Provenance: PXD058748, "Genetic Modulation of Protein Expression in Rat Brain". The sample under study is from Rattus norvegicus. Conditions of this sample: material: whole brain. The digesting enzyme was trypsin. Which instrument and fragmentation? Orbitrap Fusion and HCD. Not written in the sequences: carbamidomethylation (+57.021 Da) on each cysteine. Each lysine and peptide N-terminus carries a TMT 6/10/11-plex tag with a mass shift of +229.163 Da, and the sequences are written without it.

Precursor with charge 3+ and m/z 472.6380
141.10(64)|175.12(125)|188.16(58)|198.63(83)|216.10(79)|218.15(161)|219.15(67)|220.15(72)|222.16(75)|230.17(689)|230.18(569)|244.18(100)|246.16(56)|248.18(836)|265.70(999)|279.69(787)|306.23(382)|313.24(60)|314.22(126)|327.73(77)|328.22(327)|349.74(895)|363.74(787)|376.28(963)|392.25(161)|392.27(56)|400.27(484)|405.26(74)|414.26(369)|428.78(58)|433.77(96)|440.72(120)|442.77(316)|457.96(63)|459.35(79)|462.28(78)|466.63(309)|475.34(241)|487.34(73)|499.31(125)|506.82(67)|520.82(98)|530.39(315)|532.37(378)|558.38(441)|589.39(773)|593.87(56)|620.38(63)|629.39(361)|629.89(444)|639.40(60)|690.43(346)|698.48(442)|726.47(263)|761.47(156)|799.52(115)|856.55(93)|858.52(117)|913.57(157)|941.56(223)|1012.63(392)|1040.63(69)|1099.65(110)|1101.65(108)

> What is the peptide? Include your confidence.
- AAVALAGTGVK | almost certain, 98%

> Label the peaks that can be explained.
376.28 y1, 475.34 y2, 532.37 y3, 690.43 y5, 761.47 y6, 726.47 b6, 941.56 b9, 1040.63 b10, 856.55 y7-H2O, 428.78 y7-H2O 2+, 698.48 a6, 913.57 a9, 1012.63 a10, 466.63 p-H2O 3+, 230.17 tag ion